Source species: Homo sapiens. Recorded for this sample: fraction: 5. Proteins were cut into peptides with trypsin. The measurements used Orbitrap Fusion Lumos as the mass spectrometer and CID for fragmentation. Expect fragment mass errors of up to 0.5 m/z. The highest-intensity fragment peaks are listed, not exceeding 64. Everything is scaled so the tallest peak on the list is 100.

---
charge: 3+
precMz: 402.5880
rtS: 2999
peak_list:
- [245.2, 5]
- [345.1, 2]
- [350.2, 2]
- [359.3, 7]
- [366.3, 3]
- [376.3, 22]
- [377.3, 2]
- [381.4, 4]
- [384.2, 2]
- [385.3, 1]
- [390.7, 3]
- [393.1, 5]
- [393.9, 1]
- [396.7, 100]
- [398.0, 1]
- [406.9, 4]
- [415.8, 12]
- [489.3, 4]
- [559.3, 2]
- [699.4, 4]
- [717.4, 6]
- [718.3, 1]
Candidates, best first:
  (tmt)-EGTISIK(tmt) (25%)
  (tmt)-EVSATLK(tmt) (10%)
The evidence is split between these peptides.
Matched peaks for the first candidate: 396.7 p-H2O+++ | 376.3 y1 | 415.8 b6++ | 717.4 b5 | 245.2 y2++ | 406.9 b6-H2O++ | 699.4 b5-H2O | 345.1 y4++ | 559.3 y3-NH3 | 350.2 b5-H2O++ | 377.3 y1 isotope | 718.3 b5 isotope